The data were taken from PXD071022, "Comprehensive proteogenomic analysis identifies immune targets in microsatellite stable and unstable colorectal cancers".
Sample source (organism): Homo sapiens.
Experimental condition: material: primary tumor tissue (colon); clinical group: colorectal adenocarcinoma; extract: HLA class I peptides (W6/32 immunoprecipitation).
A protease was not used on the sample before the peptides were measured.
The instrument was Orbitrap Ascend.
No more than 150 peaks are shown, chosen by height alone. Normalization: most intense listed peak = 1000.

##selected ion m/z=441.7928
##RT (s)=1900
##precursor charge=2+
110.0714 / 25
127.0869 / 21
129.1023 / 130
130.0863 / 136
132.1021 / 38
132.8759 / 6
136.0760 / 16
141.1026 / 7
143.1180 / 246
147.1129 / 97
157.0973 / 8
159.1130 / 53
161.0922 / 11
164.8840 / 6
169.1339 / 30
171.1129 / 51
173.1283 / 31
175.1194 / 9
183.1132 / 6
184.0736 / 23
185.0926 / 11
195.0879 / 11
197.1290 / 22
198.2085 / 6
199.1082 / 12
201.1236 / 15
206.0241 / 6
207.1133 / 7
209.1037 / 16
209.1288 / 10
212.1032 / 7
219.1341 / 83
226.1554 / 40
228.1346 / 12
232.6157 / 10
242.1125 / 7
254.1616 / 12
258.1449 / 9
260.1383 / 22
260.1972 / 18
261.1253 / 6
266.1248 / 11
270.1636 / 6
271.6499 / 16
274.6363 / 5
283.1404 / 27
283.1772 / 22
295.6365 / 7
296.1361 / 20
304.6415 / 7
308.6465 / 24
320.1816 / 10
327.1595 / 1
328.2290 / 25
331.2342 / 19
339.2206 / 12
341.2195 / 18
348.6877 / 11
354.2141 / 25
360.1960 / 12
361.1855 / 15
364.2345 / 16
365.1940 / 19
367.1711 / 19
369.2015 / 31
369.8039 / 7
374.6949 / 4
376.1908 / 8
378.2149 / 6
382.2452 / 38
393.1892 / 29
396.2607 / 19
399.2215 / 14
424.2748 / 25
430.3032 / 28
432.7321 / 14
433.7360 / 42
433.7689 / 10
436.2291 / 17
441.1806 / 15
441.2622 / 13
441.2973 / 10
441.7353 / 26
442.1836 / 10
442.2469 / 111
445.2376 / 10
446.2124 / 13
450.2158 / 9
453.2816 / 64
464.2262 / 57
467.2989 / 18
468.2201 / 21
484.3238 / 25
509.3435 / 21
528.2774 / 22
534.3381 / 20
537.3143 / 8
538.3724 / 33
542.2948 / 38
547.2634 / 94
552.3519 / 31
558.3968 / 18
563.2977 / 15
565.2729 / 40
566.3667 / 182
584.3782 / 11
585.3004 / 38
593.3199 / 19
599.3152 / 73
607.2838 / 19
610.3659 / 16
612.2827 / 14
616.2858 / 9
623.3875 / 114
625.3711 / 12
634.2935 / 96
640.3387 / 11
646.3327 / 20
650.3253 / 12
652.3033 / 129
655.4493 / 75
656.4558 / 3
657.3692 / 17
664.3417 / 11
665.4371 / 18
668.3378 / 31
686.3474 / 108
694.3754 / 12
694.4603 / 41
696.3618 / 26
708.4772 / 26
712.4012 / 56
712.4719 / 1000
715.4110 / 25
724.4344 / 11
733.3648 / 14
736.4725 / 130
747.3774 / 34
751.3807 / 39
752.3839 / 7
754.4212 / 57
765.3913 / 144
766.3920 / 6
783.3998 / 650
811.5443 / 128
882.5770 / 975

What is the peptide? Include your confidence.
{"AVGPKVALK": "confident, 99%"}

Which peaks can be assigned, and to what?
- y1, 147.1129
- y2, 260.1972
- y3, 331.2342
- y4, 430.3032
- y5, 558.3968
- y6, 655.4493
- y6++, 328.2290
- y7, 712.4719
- y8, 811.5443
- b2, 171.1129
- b3, 228.1346
- b5, 453.2816
- b6, 552.3519
- b7, 623.3875
- b8, 736.4725
- y1-H2O, 129.1023
- y1-NH3, 130.0863
- b6-H2O, 534.3381
- a2, 143.1180
- a8, 708.4772
- parent, 882.5770
- int(GPK), 283.1772
- int(VGPK), 382.2452
- int(PKVA), 396.2607
- int(PKVAL), 509.3435
- y6 M+1, 656.4558

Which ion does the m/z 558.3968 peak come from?
The ion y5 accounts for m/z 558.3968: the last 5 residues (KVALK), charge 1+.

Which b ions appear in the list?
b2, b3, b5, b6, b7 and b8.

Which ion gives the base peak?
The signal at m/z 712.4719 is annotated y7: the last 7 residues (GPKVALK), charge 1+.

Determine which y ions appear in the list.
y1, y2, y3, y4, y5, y6, y7 and y8.